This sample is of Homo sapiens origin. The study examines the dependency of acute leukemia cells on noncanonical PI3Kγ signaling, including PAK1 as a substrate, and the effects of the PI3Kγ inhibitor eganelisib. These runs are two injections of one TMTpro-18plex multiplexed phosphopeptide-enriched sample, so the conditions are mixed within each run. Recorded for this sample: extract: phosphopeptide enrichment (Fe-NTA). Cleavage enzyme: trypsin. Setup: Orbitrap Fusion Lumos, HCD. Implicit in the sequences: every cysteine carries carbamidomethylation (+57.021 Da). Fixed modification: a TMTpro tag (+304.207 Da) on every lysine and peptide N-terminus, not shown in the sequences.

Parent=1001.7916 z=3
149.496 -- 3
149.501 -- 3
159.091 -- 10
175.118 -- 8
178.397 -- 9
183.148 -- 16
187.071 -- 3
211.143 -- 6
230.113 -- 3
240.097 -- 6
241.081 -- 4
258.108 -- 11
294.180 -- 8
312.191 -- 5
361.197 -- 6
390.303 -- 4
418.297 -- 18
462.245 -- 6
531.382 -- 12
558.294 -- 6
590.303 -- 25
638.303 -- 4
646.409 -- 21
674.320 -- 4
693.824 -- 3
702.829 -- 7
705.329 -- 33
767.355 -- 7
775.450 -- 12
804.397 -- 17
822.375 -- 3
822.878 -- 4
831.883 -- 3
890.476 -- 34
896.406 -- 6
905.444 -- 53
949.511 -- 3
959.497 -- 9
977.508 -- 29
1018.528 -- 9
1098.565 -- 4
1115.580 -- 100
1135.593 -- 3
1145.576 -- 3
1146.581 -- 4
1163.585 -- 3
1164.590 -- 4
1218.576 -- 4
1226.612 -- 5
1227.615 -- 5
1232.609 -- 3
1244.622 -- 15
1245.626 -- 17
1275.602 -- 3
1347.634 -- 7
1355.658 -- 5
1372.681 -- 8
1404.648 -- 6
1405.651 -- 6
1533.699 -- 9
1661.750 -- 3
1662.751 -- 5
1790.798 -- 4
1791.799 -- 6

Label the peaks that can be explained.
{"175.12": "y1 +R", "361.20": "y2 +W", "462.25": "y3 +T", "590.30": "y4 +Q", "705.33": "y5 +D", "804.40": "y6 +V", "905.44": "y7 +T", "1018.53": "y8 +I", "1115.58": "y9 +P", "558.29": "y9(2+)", "1244.62": "y10 +E", "1372.68": "y11 +Q", "418.30": "b1 +I", "531.38": "b2 +L", "646.41": "b3 +D", "775.45": "b4 +E", "890.48": "b5 +D", "977.51": "b6 +S", "1163.59": "b7 +W", "1226.61": "y10-H2O", "1355.66": "y11-NH3", "959.50": "b6-H2O", "1145.58": "b7-H2O", "1232.61": "b8-H3PO4", "1347.63": "b9-H3PO4", "1404.65": "b10-H3PO4", "1533.70": "b11-H3PO4", "1661.75": "b12-H3PO4", "1790.80": "b13-H3PO4", "390.30": "a1", "949.51": "a6", "1135.59": "a7", "183.15": "internal PI-CO", "187.07": "internal GE", "211.14": "internal PI", "230.11": "internal QT", "240.10": "internal EQ-H2O", "258.11": "internal EQ", "294.18": "internal PIT-H2O", "312.19": "internal PIT", "159.09": "imm W", "1146.58": "b7-H2O M+1", "1164.59": "b7 M+1", "1227.62": "y10-H2O M+1", "1245.63": "y10 M+1", "1405.65": "b10-H3PO4 M+1", "1662.75": "b12-H3PO4 M+1", "1791.80": "b13-H3PO4 M+1"}

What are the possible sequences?
ILDEDSWS(ph)DGEQEPITVDQTWR (secure, 99%)

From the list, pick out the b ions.
b1, b2, b3, b4, b5, b6 and b7.

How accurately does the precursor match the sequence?
The calculated value is m/z 1001.7909, and the resulting error is +0.7 ppm.

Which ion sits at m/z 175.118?
m/z 175.118 corresponds to y1, i.e. the last residue (R), charge 1+.

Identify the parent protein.
KAT8 regulatory NSL complex subunit 2 (KANSL2, Q9H9L4), residues 142 to 163.